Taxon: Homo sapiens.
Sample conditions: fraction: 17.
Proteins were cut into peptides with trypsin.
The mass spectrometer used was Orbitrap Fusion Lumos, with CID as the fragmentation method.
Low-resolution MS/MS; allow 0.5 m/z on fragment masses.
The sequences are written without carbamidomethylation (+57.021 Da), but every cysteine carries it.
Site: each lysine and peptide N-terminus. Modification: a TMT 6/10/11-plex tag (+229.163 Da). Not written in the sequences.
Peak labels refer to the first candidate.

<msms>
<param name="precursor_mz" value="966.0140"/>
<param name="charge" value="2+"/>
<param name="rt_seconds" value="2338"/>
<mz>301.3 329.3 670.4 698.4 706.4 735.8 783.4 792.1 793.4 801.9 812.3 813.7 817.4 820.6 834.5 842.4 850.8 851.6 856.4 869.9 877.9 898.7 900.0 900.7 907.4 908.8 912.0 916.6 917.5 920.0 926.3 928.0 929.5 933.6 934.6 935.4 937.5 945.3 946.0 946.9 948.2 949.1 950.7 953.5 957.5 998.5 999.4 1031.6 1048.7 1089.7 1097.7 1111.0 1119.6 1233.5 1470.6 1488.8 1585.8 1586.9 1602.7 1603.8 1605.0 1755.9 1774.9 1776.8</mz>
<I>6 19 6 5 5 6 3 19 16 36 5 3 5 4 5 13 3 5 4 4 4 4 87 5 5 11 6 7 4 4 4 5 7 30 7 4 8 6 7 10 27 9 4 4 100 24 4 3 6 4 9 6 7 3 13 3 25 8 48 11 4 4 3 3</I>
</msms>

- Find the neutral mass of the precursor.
  1930.013 Da, calculated as (m/z − 1.00728) × 2.

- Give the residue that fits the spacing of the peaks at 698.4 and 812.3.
  Gap: 113.9 | Match: asparagine (N) | Residue mass: 114.0

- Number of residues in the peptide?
  The peptide has 14 residues.

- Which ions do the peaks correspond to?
  706.4 = y4; 834.5 = y5; 933.6 = y6; 1048.7 = y7; 1119.6 = y8; 1233.5 = y9; 1602.7 = y13; 801.9 = y13(2+); 329.3 = b1; 698.4 = b5; 812.3 = b6; 998.5 = b8; 1097.7 = b9; 792.1 = b11(2+); 842.4 = b12(2+); 900.0 = b13(2+); 817.4 = y5-17; 916.6 = y6-17; 1031.6 = y7-17; 1488.8 = y12-17; 1585.8 = y13-17; 301.3 = a1; 670.4 = a5; 957.5 = p-18(2+); 917.5 = y6-17 iso1; 934.6 = y6 iso1; 999.4 = b8 iso1; 1586.9 = y13-17 iso1; 1603.8 = y13 iso1

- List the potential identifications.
  VPSGQNADVQKTDN
Chance of being right: 99%
Alternative assignments: none

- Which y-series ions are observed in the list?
  y4, y5, y6, y7, y8, y9 and y13.

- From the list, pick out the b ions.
  b1, b5, b6, b8, b9, b11, b12 and b13.